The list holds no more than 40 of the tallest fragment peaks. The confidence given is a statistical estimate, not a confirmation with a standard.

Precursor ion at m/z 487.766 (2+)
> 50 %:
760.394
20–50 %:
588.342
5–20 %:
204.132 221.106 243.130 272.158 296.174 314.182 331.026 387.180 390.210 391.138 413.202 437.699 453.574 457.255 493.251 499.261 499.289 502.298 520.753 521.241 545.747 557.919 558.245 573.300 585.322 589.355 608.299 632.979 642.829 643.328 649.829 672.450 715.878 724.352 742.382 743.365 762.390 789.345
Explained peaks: 390.210 y4, 588.342 y6 +VV, 760.394 y8 +GD, 272.158 b3 +TLG, 387.180 b4 +D, 585.322 b6 +VV, 742.382 y8-H2O, 743.365 y8-NH3
Rank 1: TLGDVVSGAR, probability 85%
Elemental formula: C40H71N13O15
Theoretical neutral mass: 973.5193 Da
Intensity explained: 43%
Bonds covered: 4 of 9
Source protein: Late embryogenesis abundant protein D-34-like (LOC101501996, A0A1S2XXH2)
Protein positions: 202-211
Taxon: Cicer arietinum
Termini: one end was not made by the enzyme
Residues whose order the peaks leave open: T1-L2, S7-R10

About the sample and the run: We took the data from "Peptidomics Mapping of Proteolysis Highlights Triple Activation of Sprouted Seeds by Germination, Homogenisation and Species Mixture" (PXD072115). Instrument of acquisition: timsTOF Pro.